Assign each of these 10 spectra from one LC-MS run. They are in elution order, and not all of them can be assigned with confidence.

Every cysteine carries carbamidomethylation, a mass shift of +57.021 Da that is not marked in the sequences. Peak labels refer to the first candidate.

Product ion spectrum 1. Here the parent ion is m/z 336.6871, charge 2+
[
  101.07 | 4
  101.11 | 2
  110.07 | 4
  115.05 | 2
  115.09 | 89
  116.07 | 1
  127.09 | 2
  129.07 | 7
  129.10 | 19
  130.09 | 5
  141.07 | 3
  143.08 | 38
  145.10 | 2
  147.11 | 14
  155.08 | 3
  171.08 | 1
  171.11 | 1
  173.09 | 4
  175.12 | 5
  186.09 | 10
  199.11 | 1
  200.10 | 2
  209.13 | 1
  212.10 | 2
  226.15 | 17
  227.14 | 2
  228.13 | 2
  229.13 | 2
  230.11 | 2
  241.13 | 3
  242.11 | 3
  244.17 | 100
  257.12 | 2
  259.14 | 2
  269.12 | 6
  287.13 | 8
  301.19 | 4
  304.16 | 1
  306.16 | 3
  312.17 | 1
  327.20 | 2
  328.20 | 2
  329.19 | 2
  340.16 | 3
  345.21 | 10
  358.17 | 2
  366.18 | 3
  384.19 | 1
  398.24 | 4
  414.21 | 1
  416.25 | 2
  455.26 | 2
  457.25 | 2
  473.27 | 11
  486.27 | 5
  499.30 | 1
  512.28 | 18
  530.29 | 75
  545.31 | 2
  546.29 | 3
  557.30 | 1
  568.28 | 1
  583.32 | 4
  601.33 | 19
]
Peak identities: 101.07 int(AG-CO), 101.11 immonium K, 115.05 int(GG), 115.09 a2, 129.07 int(AG), 129.10 y1-H2O, 130.09 y1-NH3, 143.08 b2, 145.10 int(AT-CO), 147.11 y1, 155.08 int(AT-H2O), 171.11 int(TP-CO), 173.09 int(AT), 186.09 int(AGG), 199.11 int(TP), 200.10 b3, 212.10 int(GAT-H2O), 226.15 y2-H2O, 227.14 y2-NH3, 228.13 y5-H2O²⁺, 229.13 a4, 230.11 int(GAT), 244.17 y2, 257.12 b4, 287.13 int(GGAT), 327.20 y3-H2O, 345.21 y3, 398.24 y4-H2O, 416.25 y4, 455.26 y5-H2O, 473.27 y5, 512.28 y6-H2O, 530.29 y6, 583.32 y7-H2O, 601.33 y7
Candidates: {"AAGGATPK": "99%"}
Formula: C28H49N9O10; Cleavages seen: 7 of 7; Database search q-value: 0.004; From protein: Histone H1.2 (H1-2, P16403); Protein positions: 141-148

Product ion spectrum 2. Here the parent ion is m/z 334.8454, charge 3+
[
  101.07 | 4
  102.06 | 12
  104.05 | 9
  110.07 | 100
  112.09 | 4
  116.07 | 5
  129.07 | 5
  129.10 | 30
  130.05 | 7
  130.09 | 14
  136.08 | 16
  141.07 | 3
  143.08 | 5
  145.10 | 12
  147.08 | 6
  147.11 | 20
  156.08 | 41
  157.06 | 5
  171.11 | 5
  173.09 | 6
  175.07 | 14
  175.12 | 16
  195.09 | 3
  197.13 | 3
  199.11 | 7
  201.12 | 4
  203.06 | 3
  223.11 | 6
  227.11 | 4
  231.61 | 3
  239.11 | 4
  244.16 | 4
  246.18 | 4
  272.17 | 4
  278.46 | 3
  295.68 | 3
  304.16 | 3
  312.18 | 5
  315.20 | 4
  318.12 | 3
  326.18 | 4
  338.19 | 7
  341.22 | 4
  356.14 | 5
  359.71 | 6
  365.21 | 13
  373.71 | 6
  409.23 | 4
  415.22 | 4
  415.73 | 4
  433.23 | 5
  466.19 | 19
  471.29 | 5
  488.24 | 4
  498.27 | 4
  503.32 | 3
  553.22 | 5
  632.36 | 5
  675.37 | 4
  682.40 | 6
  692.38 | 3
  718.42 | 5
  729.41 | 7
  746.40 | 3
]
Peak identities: 101.07 a1, 102.06 immonium E, 129.10 y1-H2O, 130.09 y1-NH3, 147.11 y1, 239.11 b2-H2O, 373.71 y6²⁺, 503.32 y4, 746.40 y6
Candidates: {"QQENIDKK": "85%", "none of these": "15%"}
Formula: C41H71N13O16; Cleavages seen: 3 of 7; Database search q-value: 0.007; From protein: Protein diaphanous homolog 2 (DIAPH2, O60879); Protein positions: 221-228

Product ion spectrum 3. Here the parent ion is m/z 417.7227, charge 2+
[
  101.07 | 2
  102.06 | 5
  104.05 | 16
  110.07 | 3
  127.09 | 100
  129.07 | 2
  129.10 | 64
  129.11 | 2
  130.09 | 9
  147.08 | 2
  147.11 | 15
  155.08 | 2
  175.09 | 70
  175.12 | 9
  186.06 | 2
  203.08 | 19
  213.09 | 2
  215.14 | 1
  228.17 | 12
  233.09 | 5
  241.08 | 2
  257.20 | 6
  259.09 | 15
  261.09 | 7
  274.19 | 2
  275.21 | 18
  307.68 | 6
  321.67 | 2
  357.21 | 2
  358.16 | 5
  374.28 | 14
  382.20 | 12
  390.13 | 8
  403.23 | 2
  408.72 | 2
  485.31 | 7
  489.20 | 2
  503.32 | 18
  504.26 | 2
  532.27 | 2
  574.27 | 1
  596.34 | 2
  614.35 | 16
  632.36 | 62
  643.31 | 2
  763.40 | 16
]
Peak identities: 102.06 immonium E, 104.05 immonium M, 129.10 y1-H2O, 130.09 y1-NH3, 147.11 y1, 175.09 a2, 203.08 b2, 228.17 y2-H2O, 233.09 int(ME-CO), 241.08 int(EE-H2O), 259.09 int(EE), 261.09 int(ME), 307.68 y5-H2O²⁺, 357.21 int(EKV), 374.28 y3, 382.20 y6²⁺, 390.13 int(MEE), 408.72 p-H2O²⁺, 485.31 y4-H2O, 503.32 y4, 614.35 y5-H2O, 632.36 y5, 763.40 y6
Candidates: {"AMEEKVK": "90%", "AMEEVKK": "5%"}
The order of two neighbouring residues is in doubt.
Formula: C35H63N9O12S; Cleavages seen: 5 of 6; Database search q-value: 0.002; From protein: Protein LEKR1 (LEKR1, Q6ZMV7); Protein positions: 39-45

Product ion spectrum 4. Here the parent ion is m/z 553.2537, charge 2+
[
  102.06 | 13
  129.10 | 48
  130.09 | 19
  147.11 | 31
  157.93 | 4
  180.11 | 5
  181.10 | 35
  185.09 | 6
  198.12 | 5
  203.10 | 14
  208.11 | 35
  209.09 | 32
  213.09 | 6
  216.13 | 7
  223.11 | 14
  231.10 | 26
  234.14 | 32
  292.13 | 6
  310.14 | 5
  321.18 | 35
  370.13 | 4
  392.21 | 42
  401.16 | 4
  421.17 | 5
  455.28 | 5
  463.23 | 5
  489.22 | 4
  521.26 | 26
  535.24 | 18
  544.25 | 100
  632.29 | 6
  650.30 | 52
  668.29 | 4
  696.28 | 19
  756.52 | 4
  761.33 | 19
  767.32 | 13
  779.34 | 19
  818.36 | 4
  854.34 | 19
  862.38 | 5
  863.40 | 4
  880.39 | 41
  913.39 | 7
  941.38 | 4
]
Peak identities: 102.06 immonium E, 129.10 y1-H2O, 130.09 y1-NH3, 147.11 y1, 198.12 a2, 203.10 int(TE-CO), 208.11 b2-H2O, 209.09 b2-NH3, 213.09 int(TE-H2O), 216.13 y2-H2O, 231.10 int(TE), 234.14 y2, 310.14 b3-NH3, 321.18 y3, 392.21 y4, 489.22 y9²⁺, 521.26 y5, 544.25 p-H2O²⁺, 632.29 y6-H2O, 650.30 y6, 696.28 b6-H2O, 761.33 y7-H2O, 767.32 b7-H2O, 779.34 y7, 854.34 b8-H2O, 862.38 y8-H2O, 880.39 y8, 941.38 b9-H2O
Candidates: {"QPTEEEASSK": "99%"}
Formula: C44H72N12O21; Cleavages seen: 9 of 9; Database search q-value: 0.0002; From protein: Splicing factor 3A subunit 1 (SF3A1, Q15459); Protein positions: 21-30

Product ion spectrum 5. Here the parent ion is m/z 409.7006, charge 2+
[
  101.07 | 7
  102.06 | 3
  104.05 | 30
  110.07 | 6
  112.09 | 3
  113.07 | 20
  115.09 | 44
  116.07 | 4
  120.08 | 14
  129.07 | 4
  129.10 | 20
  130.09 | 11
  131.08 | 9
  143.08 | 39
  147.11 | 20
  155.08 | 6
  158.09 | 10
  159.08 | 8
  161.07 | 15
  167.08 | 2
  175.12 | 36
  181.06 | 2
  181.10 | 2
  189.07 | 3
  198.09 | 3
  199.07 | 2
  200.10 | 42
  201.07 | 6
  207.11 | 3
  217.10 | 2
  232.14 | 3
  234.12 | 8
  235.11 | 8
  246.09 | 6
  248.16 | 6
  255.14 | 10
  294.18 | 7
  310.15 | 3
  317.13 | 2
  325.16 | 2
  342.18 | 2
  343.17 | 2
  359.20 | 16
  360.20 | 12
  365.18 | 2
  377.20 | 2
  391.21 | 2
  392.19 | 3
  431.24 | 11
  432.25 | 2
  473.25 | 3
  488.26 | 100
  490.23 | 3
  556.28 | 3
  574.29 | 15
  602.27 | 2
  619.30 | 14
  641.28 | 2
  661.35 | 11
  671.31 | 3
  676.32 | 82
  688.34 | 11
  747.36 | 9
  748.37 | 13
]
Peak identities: 101.07 immonium Q, 104.05 immonium M, 112.09 immonium R-NH3, 115.09 a2, 129.07 int(AG), 143.08 b2, 158.09 y1-NH3, 161.07 int(GM-CO), 175.12 y1, 189.07 int(GM), 200.10 b3, 232.14 y2, 246.09 int(GMG), 310.15 y6²⁺, 317.13 int(AGMG), 343.17 y3-NH3, 360.20 y3, 431.24 y4, 488.26 y5, 602.27 y6-NH3, 619.30 y6, 676.32 y7, 747.36 y8
Candidates: {"AAGMGAQGR": "99%"}
Formula: C31H55N13O11S; Cleavages seen: 8 of 8; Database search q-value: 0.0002; From protein: Inositol 1,4,5-trisphosphate-gated calcium channel ITPR3 (ITPR3, Q14573); Protein positions: 332-340

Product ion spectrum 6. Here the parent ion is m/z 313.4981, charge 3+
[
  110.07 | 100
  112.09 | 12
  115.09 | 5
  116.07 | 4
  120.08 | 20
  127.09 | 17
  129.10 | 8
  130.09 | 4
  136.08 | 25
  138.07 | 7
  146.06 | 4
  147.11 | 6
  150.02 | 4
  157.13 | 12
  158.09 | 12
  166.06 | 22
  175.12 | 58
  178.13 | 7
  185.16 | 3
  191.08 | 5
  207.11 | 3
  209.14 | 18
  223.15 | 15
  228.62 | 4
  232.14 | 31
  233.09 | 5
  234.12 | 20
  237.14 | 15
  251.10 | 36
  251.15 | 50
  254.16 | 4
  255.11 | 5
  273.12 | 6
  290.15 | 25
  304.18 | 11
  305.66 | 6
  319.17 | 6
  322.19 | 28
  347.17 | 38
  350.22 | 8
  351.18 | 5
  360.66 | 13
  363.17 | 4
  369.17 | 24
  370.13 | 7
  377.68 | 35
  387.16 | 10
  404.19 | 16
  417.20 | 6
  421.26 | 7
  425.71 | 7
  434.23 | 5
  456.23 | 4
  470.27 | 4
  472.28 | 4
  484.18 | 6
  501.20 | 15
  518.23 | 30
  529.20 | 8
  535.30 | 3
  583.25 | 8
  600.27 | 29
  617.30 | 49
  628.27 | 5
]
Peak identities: 110.07 immonium H, 112.09 immonium R-NH3, 157.13 a2, 158.09 y1-NH3, 175.12 y1, 209.14 int(HV-CO), 223.15 int(LH-CO), 237.14 int(HV), 251.10 y4-NH3²⁺, 251.15 int(LH), 273.12 y2-NH3, 290.15 y2, 304.18 b3-H2O, 322.19 b3, 350.22 int(LHV), 351.18 int(HVN), 369.17 y6-NH3²⁺, 377.68 y6²⁺, 387.16 y3-NH3, 404.19 y3, 421.26 b4, 425.71 y7-NH3²⁺, 434.23 y7²⁺, 501.20 y4-NH3, 518.23 y4, 535.30 b5, 600.27 y5-NH3, 617.30 y5
Candidates: {"ALHVNNDR": "99%"}
Formula: C38H63N15O13; Cleavages seen: 7 of 7; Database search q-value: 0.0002; From protein: Pre-mRNA-processing-splicing factor 8 (PRPF8, Q6P2Q9); Protein positions: 1942-1949

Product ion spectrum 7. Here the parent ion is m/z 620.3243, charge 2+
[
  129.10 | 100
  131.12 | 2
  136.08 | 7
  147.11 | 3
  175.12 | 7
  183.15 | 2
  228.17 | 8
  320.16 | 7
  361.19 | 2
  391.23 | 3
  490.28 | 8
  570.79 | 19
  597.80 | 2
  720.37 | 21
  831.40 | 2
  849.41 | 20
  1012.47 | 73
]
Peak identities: 136.08 immonium Y, 175.12 y1, 228.17 b2, 391.23 b3, 490.28 y4, 570.79 y9²⁺, 720.37 y6, 831.40 y7-H2O, 849.41 y7, 1012.47 y8
Candidates: {"VKYETELAMR": "99%"}
Formula: C54H90N14O17S; Cleavages seen: 6 of 9; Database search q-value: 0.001; From protein: Keratin, type I cytoskeletal 18 (KRT18, P05783); Protein positions: 166-175

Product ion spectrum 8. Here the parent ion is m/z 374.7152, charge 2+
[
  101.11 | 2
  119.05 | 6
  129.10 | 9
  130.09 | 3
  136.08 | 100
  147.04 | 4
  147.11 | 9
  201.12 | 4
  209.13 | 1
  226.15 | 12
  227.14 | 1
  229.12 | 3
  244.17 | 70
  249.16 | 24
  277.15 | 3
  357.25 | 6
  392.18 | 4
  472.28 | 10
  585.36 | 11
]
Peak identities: no assignments
Candidates: unassigned

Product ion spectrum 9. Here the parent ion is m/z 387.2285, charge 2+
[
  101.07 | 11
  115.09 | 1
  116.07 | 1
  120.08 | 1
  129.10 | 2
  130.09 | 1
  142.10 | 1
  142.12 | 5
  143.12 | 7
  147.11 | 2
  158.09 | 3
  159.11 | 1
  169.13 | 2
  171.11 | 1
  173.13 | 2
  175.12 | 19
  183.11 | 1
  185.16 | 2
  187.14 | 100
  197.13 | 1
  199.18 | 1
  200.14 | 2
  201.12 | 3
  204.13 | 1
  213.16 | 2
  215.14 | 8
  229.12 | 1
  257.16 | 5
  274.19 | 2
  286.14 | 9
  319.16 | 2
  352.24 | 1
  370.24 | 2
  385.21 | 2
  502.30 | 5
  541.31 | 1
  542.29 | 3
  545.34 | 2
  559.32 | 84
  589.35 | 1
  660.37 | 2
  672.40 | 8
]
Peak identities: no assignments
Candidates: no confident match

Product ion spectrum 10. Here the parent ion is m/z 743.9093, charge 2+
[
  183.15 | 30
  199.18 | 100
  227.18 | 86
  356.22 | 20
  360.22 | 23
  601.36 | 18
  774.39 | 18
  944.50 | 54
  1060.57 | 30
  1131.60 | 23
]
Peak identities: 199.18 a2, 227.18 b2, 356.22 b3, 360.22 y3, 601.36 y5, 1060.57 y10, 1131.60 y11
Candidates: {"LLEAGSSLDIQNVK": "90%"}
Formula: C64H111N17O23; Cleavages seen: 5 of 13; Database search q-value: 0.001; From protein: Palmitoyltransferase ZDHHC13 (ZDHHC13, Q8IUH4); Protein positions: 236-249

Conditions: The specimen is from Homo sapiens. The sample: material: cell lysate; extract: anti-vimentin immunoprecipitation. The sample was digested using trypsin. The spectra come from Q Exactive HF, and fragmentation was by HCD.